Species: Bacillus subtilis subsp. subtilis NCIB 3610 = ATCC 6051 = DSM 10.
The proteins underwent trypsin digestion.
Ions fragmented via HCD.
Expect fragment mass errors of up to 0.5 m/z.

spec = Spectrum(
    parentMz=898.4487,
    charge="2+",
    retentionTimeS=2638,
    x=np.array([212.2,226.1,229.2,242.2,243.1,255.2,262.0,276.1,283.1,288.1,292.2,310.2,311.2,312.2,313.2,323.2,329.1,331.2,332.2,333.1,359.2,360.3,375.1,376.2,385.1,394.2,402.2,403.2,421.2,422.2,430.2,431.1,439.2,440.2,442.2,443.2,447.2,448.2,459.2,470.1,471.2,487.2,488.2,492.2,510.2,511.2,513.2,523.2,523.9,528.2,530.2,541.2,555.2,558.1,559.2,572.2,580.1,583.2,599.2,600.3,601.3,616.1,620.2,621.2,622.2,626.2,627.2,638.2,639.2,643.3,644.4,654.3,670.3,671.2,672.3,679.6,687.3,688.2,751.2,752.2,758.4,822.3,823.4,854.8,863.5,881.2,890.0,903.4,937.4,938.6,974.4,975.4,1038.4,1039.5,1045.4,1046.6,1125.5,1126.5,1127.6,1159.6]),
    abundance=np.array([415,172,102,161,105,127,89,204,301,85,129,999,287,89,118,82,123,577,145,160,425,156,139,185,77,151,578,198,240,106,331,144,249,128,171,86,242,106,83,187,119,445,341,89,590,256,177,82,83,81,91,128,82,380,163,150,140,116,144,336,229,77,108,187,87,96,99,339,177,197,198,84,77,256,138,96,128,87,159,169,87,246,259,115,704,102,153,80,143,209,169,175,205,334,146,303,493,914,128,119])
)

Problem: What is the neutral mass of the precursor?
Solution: In daltons, 1794.883, from (m/z − 1.00728) × 2.

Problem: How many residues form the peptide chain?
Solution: It has 17 residues.

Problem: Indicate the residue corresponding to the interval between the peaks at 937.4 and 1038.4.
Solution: Gap: 101.0 | Match: threonine (T) | Residue mass: 101.0

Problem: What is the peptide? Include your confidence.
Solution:
#1 APGGFQLSTDALQAEYK [0.99]

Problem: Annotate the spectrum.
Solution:
310.2	y2
439.2	y3
510.2	y4
638.2	y5
751.2	y6
822.3	y7
937.4	y8
1038.4	y9
1125.5	y10
226.1	b3
283.1	b4
430.2	b5
558.1	b6
671.2	b7
758.4	b8
974.4	b10
1045.4	b11
292.2	y2-H2O
492.2	y4-H2O
621.2	y5-NH3
541.2	b6-NH3
654.3	b7-NH3
255.2	a4
402.2	a5
530.2	a6
643.3	a7
511.2	y4 isotope
559.2	b6 isotope
622.2	y5-NH3 isotope
639.2	y5 isotope
672.3	b7 isotope

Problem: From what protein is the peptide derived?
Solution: N-acetyl-S-alkylcysteine monooxygenase (cmoO, O34846), residues 109 to 125.

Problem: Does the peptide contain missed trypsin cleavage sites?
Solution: The peptide contains none.